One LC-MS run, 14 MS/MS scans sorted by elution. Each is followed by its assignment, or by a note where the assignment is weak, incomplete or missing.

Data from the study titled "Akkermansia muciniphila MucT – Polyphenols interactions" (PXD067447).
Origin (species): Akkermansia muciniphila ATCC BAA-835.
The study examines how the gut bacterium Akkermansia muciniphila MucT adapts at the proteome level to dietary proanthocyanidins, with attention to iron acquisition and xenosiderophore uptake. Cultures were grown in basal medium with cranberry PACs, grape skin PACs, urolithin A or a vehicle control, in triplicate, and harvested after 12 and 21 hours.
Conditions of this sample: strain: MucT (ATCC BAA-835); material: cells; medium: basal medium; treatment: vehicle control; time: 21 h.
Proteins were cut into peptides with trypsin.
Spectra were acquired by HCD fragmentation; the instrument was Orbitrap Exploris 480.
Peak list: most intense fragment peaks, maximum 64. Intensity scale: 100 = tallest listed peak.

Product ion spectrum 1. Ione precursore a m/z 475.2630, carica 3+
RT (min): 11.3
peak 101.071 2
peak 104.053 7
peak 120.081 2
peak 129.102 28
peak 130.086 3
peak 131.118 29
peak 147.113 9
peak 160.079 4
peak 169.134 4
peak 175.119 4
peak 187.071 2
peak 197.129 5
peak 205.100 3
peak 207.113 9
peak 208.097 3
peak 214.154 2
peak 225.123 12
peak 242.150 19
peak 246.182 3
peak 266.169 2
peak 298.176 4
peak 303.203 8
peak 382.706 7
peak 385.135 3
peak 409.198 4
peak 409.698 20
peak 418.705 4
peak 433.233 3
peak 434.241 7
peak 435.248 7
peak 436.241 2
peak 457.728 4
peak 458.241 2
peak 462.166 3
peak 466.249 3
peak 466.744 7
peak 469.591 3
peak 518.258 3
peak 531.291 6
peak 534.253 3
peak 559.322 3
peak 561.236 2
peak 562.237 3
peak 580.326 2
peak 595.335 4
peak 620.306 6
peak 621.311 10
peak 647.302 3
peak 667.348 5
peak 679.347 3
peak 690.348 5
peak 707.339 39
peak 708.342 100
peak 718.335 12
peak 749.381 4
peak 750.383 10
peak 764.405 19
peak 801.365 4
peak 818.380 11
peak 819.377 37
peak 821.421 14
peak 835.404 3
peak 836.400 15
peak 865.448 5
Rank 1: SFKPVTPSNRYK (90%)
Modified residues: none; Formula: C65H102N18O18; Explained intensity: 19%; Cleavages seen: 7 of 11
Fragment annotation: y1-H2O+ (129.102), y6+ (764.405), a2+ (207.113), y1+ (147.113), y6++ (382.706), y9++ (531.291), y7+ (865.448), y5+ (667.348), y10++ (595.335), parent-NH3+++ (469.591), b5+ (559.322), y1-NH3+ (130.086), y7++ (433.233), Imm-F (120.081), y4+ (580.326)
Likely interfering peptide: LQSGEMGVK, charge 2, m/z 474.74; its peaks: b2+ (242.150), y2+ (246.182), y3+ (303.203), y4+ (434.241), y6+ (620.306), y7+ (707.339)

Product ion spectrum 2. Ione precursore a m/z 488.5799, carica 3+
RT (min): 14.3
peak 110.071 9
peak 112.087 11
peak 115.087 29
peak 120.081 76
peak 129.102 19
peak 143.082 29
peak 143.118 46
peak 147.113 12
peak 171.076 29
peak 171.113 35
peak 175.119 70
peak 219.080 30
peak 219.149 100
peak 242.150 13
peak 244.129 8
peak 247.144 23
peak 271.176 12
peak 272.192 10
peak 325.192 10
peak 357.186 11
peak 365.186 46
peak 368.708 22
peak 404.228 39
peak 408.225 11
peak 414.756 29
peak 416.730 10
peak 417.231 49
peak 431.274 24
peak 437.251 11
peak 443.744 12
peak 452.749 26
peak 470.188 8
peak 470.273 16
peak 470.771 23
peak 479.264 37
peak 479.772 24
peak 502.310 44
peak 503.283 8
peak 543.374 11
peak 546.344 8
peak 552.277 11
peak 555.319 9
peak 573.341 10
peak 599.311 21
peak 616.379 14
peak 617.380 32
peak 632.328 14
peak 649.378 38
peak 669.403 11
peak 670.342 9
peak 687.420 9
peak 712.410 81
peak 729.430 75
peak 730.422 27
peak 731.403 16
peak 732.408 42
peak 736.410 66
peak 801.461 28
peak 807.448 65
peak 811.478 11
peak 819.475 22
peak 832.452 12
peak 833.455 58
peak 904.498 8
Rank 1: RAELEANQDYVR (90%)
Modified residues: none; Formula: C61H98N20O22; Explained intensity: 9%; Cleavages seen: 7 of 11
Fragment annotation: y1+ (175.119), b5+ (599.311), b4+ (470.273), y3+ (437.251), Imm-R-NH3 (112.087), b3+ (357.186), y4+ (552.277), b6+ (670.342)
Likely interfering peptide: GLASFAGAKR, charge 2, m/z 489.28; its peaks: b2+ (171.113), b3+ (242.150), y4+ (431.274), y5+ (502.310), y6+ (649.378), y7+ (736.410), y8+ (807.448)

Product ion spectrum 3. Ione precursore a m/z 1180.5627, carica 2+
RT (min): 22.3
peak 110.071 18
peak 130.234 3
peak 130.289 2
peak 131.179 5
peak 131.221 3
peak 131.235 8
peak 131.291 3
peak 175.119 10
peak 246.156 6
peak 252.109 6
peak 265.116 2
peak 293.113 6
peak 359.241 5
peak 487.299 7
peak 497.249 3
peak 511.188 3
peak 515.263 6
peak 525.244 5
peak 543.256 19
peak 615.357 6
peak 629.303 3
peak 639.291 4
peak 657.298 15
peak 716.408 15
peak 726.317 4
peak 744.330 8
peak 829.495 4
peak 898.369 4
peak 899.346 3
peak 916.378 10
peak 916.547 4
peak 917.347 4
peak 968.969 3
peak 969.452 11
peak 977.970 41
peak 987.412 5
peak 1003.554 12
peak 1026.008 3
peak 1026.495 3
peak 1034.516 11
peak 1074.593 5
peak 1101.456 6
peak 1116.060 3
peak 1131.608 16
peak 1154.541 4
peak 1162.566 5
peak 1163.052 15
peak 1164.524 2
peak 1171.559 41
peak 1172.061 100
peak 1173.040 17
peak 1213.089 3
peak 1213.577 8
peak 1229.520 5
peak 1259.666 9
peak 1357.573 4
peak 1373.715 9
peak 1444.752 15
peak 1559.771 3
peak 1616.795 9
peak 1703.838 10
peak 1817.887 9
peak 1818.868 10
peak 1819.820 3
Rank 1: EYIHNSGDANQGASSITQQLAR (50%); alternatively EYLHNSGDANQGASSITQQLAR (50%)
Fragment annotation under the best match: parent-NH3++ (1172.061), parent-H2O++ (1171.559), y19++ (977.970), b4+ (543.256), Imm-H (110.071), y11+ (1131.608), y6+ (716.408), b5+ (657.298), y14+ (1444.752), y9+ (1003.554), y20++ (1034.516), y19-NH3++ (969.452), y17+ (1703.838), y1+ (175.119), b8+ (916.378), y18+ (1817.887), y13+ (1373.715), y12+ (1259.666), y16+ (1616.795), b6+ (744.330), y4+ (487.299), internal-HN (252.109), b2+ (293.113), b10+ (1101.456), y2+ (246.156), y5+ (615.357), a4+ (515.263), y10+ (1074.593), b4-H2O+ (525.244), b9+ (987.412), y3+ (359.241), b11+ (1229.520), b13+ (1357.573), b5-H2O+ (639.291), y7+ (829.495), b8-H2O+ (898.369), b6-H2O+ (726.317), y21++ (1116.060), a5+ (629.303), b8-NH3+ (899.346), y19-H2O++ (968.969), y20-NH3++ (1026.008), y15+ (1559.771), a2+ (265.116)

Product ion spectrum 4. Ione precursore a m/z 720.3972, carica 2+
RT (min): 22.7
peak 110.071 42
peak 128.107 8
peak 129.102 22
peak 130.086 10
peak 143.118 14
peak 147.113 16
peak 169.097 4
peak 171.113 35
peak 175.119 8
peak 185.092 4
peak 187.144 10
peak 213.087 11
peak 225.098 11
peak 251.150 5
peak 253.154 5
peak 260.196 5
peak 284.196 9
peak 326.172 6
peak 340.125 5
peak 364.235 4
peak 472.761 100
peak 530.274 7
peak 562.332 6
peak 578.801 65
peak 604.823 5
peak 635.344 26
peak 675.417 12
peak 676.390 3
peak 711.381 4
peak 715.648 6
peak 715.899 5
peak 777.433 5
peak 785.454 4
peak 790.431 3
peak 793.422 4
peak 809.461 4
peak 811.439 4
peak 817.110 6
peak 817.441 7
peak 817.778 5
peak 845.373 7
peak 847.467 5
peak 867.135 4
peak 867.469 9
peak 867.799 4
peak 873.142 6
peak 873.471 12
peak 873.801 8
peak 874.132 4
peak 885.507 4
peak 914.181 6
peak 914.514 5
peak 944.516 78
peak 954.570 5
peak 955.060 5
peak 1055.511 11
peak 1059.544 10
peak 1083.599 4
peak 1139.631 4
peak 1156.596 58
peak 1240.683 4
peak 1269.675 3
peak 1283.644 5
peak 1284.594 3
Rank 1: AVLPDPGDLGKTTR (99%)
Modified residues: none; Formula: C62H106N18O21; Explained intensity: 59%; Cleavages seen: 8 of 13
Fragment annotation: y9++ (472.761), y9+ (944.516), y11++ (578.801), y11+ (1156.596), b2+ (171.113), y12++ (635.344), a2+ (143.118), y6+ (675.417), internal-PD (213.087), y10+ (1059.544), b3+ (284.196), y1+ (175.119), y10++ (530.274), y5+ (562.332), internal-LPD (326.172), y8+ (847.467), internal-PD-CO (185.092), y12+ (1269.675)

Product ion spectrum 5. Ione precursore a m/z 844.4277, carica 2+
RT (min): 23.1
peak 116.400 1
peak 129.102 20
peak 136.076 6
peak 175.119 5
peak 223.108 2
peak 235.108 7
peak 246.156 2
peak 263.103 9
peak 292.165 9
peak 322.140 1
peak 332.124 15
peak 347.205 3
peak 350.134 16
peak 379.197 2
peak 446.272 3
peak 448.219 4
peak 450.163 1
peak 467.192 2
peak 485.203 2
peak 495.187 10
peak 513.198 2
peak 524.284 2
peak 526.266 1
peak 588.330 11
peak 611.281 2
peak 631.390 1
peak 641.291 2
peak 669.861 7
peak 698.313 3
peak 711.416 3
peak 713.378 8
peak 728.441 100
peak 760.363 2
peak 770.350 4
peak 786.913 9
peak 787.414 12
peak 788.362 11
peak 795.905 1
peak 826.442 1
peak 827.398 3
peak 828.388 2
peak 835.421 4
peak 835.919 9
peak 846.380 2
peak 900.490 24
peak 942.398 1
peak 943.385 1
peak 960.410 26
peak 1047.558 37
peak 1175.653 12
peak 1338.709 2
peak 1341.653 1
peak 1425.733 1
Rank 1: DFSYKFGDPGKVTAR (99%)
Modified residues: none; Formula: C77H114N20O23; Explained intensity: 91%; Cleavages seen: 12 of 14
Fragment annotation: y7+ (728.441), y10+ (1047.558), b8+ (960.410), y9+ (900.490), b3+ (350.134), b3-H2O+ (332.124), y11+ (1175.653), y14++ iso1 (787.414), y11++ (588.330), b6+ (788.362), b4-H2O+ (495.187), parent-NH3++ (835.919), y14++ (786.913), b2+ (263.103), internal-YK (292.165), y13++ (713.378), a2+ (235.108), y12++ (669.861), Imm-Y (136.076), y1+ (175.119), internal-KFGD (448.219), parent-H2O++ (835.421), b6-H2O+ (770.350), y4+ (446.272), y3+ (347.205), y7-NH3+ (711.416), b5+ (641.291), b4+ (513.198), y12+ (1338.709), internal-SYK (379.197), a6+ (760.363), a4+ (485.203), y10++ (524.284), y2+ (246.156), y8-NH3+ (826.442), internal-FSYK (526.266), b8-H2O+ (942.398), y6+ (631.390), b8-NH3+ (943.385), b12+ (1341.653), a3+ (322.140)

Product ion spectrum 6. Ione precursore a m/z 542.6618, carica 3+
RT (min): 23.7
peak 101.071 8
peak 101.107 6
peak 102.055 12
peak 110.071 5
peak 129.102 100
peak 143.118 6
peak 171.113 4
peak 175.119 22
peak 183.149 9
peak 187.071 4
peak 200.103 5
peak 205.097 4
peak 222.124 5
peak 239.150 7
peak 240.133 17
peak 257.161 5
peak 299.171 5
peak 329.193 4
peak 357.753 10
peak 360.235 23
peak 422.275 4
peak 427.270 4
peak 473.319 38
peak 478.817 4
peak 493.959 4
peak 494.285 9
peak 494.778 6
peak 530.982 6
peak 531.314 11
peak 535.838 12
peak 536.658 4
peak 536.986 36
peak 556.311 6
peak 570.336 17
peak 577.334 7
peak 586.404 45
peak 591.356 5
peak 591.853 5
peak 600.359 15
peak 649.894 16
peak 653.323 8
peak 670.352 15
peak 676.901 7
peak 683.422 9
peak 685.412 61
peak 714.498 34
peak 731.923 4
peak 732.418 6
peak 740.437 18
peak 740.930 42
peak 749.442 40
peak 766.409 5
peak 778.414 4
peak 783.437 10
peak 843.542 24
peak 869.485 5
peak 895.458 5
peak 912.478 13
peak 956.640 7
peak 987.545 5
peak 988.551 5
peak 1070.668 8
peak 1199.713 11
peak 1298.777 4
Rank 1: KQAVENLEKLLGKR (99%)
Modified residues: none; Formula: C71H128N22O21; Explained intensity: 74%; Cleavages seen: 12 of 13
Fragment annotation: y12++ (685.412), y5+ (586.404), y13-NH3++ (740.930), y13++ (749.442), y4+ (473.319), parent-NH3+++ (536.986), y6+ (714.498), y7+ (843.542), y3+ (360.235), y1+ (175.119), y13-H2O++ (740.437), b2-NH3+ (240.133), y11++ (649.894), y10++ (600.359), b6+ (670.352), b8+ (912.478), Imm-E (102.055), y9++ (535.838), y10+ (1199.713), b7+ (783.437), y6++ (357.753), b6-NH3+ (653.323), y9+ (1070.668), Imm-Q (101.071), b2-H2O+ (239.150), y12-NH3++ (676.901), b10++ (577.334), internal-AV-CO (143.118), a1+ (101.107), b5+ (556.311), b8-NH3+ (895.458), internal-QAV (299.171), internal-QA (200.103), y10-H2O++ iso1 (591.853), b2+ (257.161), b7-NH3+ (766.409), y10-H2O++ (591.356), parent-H2O+++ (536.658), internal-AV (171.113), y11+ (1298.777), b4+ (427.270), y7++ (422.275), y8++ (478.817)

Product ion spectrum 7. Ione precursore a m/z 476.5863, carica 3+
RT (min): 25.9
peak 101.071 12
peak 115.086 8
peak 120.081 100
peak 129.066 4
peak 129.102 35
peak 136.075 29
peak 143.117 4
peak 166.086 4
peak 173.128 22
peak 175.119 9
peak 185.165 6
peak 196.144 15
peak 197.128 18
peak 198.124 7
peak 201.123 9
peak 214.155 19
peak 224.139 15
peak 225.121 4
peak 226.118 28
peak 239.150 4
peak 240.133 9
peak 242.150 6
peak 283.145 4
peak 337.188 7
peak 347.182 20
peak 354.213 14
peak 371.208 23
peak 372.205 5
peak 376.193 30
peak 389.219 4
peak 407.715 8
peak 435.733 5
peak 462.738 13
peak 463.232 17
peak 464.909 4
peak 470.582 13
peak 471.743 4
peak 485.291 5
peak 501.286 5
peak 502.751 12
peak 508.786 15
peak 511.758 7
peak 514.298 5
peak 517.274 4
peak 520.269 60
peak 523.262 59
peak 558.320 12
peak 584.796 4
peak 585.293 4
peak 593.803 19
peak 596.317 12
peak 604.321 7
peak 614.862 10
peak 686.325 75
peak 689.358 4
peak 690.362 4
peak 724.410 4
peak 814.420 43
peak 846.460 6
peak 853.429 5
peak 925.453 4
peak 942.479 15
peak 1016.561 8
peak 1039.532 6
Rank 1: QLFPQKYFSNR (99%)
Modified residues: none; Formula: C67H98N18O17; Explained intensity: 72%; Cleavages seen: 8 of 10
Fragment annotation: Imm-F (120.081), y5+ (686.325), y8++ (520.269), y4+ (523.262), y6+ (814.420), y3+ (376.193), Imm-Y (136.075), internal-PQ (226.118), b3-H2O+ (371.208), y8+++ (347.182), y9++ (593.803), a2+ (214.155), y7-NH3++ (463.232), y7+ (942.479), b2-H2O+ (224.139), internal-PQK (354.213), y7-H2O++ (462.738), parent-H2O+++ (470.582), b5-H2O+ (596.317), a1+ (101.071), y1+ (175.119), y6++ (407.715), y8-NH3++ (511.758), internal-PQ-CO (198.124), b2+ (242.150), y8+ (1039.532), b6-H2O+ (724.410), b3+ (389.219), internal-PQKY (517.274), y7++ (471.743), y9-NH3++ (585.293), b2-NH3+ (225.121), y9-H2O++ (584.796), y7-NH3+ (925.453)

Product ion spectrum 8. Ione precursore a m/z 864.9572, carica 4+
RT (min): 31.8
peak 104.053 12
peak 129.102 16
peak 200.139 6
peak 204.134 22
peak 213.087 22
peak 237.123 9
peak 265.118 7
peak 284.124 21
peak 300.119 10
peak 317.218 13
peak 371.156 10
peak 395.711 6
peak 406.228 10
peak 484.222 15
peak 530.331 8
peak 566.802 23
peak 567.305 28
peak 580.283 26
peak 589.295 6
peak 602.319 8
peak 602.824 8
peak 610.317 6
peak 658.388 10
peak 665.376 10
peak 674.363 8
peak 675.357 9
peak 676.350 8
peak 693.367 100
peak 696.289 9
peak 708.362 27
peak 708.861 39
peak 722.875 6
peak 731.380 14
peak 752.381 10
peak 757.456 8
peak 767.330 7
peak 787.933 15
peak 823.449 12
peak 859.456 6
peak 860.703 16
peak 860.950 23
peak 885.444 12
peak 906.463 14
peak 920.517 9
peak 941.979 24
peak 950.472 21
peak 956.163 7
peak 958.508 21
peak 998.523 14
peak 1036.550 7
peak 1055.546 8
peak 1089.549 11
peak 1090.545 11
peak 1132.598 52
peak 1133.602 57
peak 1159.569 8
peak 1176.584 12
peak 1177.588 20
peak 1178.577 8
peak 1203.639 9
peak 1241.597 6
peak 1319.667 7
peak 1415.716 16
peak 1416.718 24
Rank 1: TYAKKGQEVVDKNIAAVDATLENLHQVDTTGK (90%)
Modified residues: none; Formula: C149H246N42O52; Explained intensity: 25%; Cleavages seen: 12 of 31
Fragment annotation: y18++ (941.979), parent-NH3++++ iso1 (860.950), y2+ (204.134), y1-H2O+ (129.102), parent-NH3++++ (860.703), b14++ (787.933), y9+ (998.523), b8+ (906.463), b13++ (731.380), y8+ (885.444), b15++ (823.449), y4+ (406.228), a2+ (237.123), b12++ (674.363), y6-H2O+ (602.319), y20++ (1055.546), b2+ (265.118), b11++ (610.317), b13-NH3++ (722.875), y11+ (1241.597)
Likely interfering peptide: TVNGHAIPPAMSPDAPDYVQNVLGK, charge 3, m/z 864.44; its peaks: y3+ (317.218), y5+ (530.331), b6+ (580.283), y6+ (658.388), b7+ (693.367), y7+ (757.456), y8+ (920.517), b10+ (958.508), b11+ (1089.549), y10+ (1132.598), b12+ (1176.584), y11+ (1203.639), y13+ (1415.716)

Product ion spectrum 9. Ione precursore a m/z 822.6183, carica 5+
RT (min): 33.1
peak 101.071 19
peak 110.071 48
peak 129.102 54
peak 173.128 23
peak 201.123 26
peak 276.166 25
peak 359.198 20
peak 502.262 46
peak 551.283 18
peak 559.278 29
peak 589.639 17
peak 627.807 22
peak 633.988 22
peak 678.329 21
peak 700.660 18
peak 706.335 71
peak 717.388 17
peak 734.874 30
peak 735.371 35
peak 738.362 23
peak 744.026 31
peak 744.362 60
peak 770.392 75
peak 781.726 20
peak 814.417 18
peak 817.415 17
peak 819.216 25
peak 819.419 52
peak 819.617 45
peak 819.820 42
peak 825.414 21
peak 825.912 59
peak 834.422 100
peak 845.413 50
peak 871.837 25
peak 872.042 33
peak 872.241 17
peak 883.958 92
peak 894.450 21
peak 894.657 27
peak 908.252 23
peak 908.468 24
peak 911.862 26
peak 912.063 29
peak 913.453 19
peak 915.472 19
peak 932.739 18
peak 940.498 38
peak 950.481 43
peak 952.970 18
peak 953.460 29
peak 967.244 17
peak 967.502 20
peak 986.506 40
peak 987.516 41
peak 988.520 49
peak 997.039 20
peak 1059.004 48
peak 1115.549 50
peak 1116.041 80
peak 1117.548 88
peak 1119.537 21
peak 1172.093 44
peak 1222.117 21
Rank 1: MNHTALEDKLGYRFNNPDLLVQALTHPSTDSKPETR (90%)
Modified residues: none; Formula: C178H282N52O58S; Explained intensity: 59%; Cleavages seen: 12 of 35
Fragment annotation: y15++ (834.422), y16++ (883.958), y10+ (1117.548), y14++ (770.392), b18+++ (706.335), b19+++ iso1 (744.362), y15-NH3++ (825.912), parent-NH3^5 iso1 (819.419), b19++ (1115.549), y18-NH3++ (988.520), Imm-H (110.071), b18++ (1059.004), y4+ (502.262), parent-NH3^5 iso2 (819.617), parent-NH3^5 iso3 (819.820), y17++ (940.498), y13++ iso1 (735.371), b19+++ (744.026), y13++ (734.874), y10++ (559.278), y2+ (276.166), parent-NH3^5 (819.216), y11++ (627.807), y12++ (678.329), y15-H2O++ (825.414), y18++ (997.039), y6++ (359.198), b20+++ (781.726), Imm-Q (101.071), y6+ (717.388), y16+++ (589.639)

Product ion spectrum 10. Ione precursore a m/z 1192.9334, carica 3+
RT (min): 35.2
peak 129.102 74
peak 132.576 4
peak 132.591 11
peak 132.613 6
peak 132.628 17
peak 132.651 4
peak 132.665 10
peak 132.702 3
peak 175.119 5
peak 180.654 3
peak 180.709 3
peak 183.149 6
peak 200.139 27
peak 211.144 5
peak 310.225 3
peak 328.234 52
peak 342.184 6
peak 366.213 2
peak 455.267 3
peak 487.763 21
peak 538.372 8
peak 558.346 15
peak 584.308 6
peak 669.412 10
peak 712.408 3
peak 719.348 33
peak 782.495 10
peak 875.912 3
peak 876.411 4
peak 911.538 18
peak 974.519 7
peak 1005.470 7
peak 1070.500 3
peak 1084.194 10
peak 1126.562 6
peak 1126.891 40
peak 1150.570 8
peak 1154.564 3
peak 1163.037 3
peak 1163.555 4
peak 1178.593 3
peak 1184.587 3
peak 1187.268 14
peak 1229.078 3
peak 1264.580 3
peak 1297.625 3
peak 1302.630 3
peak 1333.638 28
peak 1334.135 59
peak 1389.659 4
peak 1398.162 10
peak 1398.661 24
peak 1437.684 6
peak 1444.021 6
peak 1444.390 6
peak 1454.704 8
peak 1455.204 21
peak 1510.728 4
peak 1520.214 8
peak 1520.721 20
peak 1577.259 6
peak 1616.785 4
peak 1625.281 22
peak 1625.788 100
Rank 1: KAKPIMLEPIMSVEASTPTDYQGDIMGDLNRR (90%)
Modified residues: none; Formula: C153H254N42O50S3; Explained intensity: 56%; Cleavages seen: 13 of 31
Fragment annotation: y24++ iso1 (1334.135), b3+ (328.234), y12++ (719.348), y24++ (1333.638), b2+ (200.139), y25++ iso1 (1398.661), y29++ (1625.281), y26++ iso1 (1455.204), y8++ (487.763), y27++ iso1 (1520.721), b8+ (911.538), y4+ (558.346), parent-NH3+++ (1187.268), b7+ (782.495), b6+ (669.412), y25++ (1398.162), y26++ (1454.704), b5+ (538.372), y27++ (1520.214), y8+ (974.519), y18++ (1005.470), internal-PIM (342.184), y12+ (1437.684), y30+++ (1126.562), internal-PIMLE (584.308), y1+ (175.119), y15++ iso1 (876.411), b3-H2O+ (310.225), y15++ (875.912), y21++ (1163.037), internal-PIML (455.267)

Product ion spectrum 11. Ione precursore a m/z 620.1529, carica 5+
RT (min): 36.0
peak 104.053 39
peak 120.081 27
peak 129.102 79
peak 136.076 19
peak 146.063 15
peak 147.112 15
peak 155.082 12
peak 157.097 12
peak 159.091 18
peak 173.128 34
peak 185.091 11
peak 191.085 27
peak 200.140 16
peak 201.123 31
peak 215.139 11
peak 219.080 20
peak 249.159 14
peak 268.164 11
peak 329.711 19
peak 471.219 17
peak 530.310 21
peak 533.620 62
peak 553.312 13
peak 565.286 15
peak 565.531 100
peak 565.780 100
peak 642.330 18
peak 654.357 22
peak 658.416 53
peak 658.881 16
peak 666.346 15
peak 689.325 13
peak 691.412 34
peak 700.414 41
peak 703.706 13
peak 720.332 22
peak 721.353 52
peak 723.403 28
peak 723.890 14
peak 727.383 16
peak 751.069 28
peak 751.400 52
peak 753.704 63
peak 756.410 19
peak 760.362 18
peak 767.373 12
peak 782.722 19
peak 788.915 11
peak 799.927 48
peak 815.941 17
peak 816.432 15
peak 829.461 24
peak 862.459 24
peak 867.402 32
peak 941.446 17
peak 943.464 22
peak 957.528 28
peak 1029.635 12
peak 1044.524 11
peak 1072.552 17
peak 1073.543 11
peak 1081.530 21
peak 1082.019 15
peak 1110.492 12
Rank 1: ELKPVKLIYISDVPGIMKDPSDPSTLIK (90%)
Modified residues: none; Formula: C142H238N32O42S; Explained intensity: 35%; Cleavages seen: 8 of 27
Fragment annotation: y1-H2O+ (129.102), y15+++ (533.620), y6+ (658.416), y14++ (751.400), y15++ (799.927), b12++ (700.414), Imm-M (104.053), b12-H2O++ (691.412), y9+ (957.528), y7-NH3+ (756.410), Imm-Y (136.076), y6++ (329.711), internal-PGIMKD (642.330), y10+ (1072.552), y12++ (666.346), y1+ (147.112), a2+ (215.139), internal-PGI (268.164)

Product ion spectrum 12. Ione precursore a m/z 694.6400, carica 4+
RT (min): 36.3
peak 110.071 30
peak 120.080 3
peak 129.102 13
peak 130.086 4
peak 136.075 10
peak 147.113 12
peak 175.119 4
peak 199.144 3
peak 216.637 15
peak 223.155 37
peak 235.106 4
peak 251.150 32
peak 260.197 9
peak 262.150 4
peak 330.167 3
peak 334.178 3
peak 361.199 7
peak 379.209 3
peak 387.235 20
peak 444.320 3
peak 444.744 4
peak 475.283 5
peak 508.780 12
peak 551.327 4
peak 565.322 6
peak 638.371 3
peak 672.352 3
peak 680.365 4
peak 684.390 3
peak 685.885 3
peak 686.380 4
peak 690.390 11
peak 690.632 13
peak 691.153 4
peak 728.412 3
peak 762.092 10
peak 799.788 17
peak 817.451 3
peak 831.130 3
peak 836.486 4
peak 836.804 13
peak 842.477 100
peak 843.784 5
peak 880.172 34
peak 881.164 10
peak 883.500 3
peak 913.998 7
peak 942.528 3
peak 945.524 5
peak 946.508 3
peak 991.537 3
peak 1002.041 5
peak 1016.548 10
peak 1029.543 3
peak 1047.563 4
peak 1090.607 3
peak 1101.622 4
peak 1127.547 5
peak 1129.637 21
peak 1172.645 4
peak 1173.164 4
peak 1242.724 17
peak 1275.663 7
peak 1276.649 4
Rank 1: HIQLTLSRPKLEQLTEDLLDRTR (99%)
Modified residues: none; Formula: C120H207N37O38; Explained intensity: 57%; Cleavages seen: 11 of 22
Fragment annotation: y21+++ (842.477), a2+ (223.155), y22+++ (880.172), b2+ (251.150), Imm-H (110.071), y6++ (387.235), y20+++ (799.788), y3++ (216.637), parent-NH3++++ (690.390), y19+++ (762.092), y15++ (913.998), b3-H2O+ (361.199), b17++ (1002.041), b8++ (475.283), y7++ (444.744), y1+ (175.119), b20++ (1172.645), y11++ (680.365), b3+ (379.209), y18+++ (728.412)

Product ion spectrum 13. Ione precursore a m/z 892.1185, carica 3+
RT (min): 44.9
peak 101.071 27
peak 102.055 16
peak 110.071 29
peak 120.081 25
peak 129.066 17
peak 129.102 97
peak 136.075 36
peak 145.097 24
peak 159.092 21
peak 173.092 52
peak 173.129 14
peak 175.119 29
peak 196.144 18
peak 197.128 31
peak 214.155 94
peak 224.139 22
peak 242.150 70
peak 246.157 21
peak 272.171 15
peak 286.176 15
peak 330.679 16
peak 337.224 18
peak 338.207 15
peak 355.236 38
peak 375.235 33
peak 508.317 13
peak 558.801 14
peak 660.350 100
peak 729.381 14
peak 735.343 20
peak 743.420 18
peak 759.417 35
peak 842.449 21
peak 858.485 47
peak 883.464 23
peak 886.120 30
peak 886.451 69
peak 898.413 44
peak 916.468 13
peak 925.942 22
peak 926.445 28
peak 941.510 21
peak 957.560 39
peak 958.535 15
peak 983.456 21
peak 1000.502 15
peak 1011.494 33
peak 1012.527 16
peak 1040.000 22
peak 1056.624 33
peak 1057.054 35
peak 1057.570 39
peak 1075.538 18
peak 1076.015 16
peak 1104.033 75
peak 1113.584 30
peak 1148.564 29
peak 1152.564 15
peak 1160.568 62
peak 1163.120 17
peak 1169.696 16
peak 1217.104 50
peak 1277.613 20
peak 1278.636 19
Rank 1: QIILGAIDKMWQEHLYNMDSLR (99%)
Modified residues: none; Formula: C119H188N32O34S2; Explained intensity: 51%; Cleavages seen: 13 of 21
Fragment annotation: a2+ (214.155), y18++ (1104.033), b2+ (242.150), parent-NH3+++ (886.451), y19++ (1160.568), y20++ (1217.104), y7+ (898.413), b3+ (355.236), Imm-Y (136.075), y3+ (375.235), y8+ (1011.494), parent-H2O+++ (886.120), y1+ (175.119), Imm-H (110.071), y9+ (1148.564), y14++ iso1 (926.445), a1+ (101.071), y16++ (1040.000), y14++ (925.942), b2-H2O+ (224.139), y15++ (983.456), Imm-W (159.092), y6+ (735.343), y10+ (1277.613), b3-H2O+ (337.224), internal-GA (129.066), Imm-E (102.055), b3-NH3+ (338.207), b5-NH3+ (508.317)
Likely interfering peptide: TALPLAPNIHPTCDLGQVKDAELIVVVVPSVAMR, charge 4, m/z 892.50; its peaks: b2+ (173.092), b3+ (286.176), y6+ (660.350), y7+ (759.417), y8+ (858.485), y9+ (957.560), y10+ (1056.624)

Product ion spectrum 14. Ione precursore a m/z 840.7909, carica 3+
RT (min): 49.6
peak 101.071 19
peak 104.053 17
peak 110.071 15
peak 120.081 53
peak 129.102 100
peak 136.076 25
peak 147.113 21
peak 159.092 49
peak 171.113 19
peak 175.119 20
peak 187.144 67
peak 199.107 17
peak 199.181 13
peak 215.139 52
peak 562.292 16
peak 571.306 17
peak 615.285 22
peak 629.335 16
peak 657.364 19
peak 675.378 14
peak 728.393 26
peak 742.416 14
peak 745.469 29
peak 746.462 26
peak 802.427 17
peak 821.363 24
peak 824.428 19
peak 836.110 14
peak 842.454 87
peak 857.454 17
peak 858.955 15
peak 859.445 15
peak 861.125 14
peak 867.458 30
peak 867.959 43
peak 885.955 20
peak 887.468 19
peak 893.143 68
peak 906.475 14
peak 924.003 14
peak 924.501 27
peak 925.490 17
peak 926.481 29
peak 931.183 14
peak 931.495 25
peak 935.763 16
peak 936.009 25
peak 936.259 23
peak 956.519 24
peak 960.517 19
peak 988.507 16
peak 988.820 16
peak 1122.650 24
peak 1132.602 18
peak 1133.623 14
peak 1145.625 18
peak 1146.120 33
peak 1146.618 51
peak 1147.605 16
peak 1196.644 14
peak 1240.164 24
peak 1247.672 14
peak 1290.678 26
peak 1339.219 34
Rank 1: AFTELLLPFKDNPGMTPLLQFK (60%)
Fragment annotation: y1-H2O+ (129.102), Imm-F (120.081), y6+ (745.469), y1+ (147.113), b6-H2O+ (657.364), Imm-Q (101.071), y8-NH3+ (960.517), Imm-M (104.053), b5+ (562.292), b11-H2O++ (629.335), b6+ (675.378)